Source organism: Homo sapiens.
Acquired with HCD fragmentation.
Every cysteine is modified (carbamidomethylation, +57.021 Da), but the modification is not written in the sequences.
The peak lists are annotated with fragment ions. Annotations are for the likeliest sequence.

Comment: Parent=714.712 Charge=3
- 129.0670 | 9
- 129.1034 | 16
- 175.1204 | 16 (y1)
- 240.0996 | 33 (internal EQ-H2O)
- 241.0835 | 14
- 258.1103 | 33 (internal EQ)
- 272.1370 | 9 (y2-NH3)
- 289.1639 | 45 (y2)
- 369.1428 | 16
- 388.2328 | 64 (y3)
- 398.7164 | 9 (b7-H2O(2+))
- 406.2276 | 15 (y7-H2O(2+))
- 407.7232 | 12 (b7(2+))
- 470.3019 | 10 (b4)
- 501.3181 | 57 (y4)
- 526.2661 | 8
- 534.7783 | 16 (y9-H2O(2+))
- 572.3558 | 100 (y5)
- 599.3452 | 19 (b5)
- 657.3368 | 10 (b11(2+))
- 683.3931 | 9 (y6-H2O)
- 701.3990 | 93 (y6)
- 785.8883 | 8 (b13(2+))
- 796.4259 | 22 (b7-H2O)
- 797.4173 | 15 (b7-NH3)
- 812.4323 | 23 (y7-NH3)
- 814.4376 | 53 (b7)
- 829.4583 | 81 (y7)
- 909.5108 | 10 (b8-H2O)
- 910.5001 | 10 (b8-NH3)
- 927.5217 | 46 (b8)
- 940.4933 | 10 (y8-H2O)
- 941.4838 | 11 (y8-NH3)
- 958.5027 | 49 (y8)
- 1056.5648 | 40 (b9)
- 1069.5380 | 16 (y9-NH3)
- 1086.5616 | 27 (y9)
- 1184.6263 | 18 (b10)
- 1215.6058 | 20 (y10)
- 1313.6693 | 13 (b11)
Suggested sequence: KIDLENTLEQEQEALVNR
Reliability: 0.99
Calculated monoisotopic mass: 2141.0964 Da | Organism: Homo sapiens | Stretches of unproven order: K1-L4, N6-T7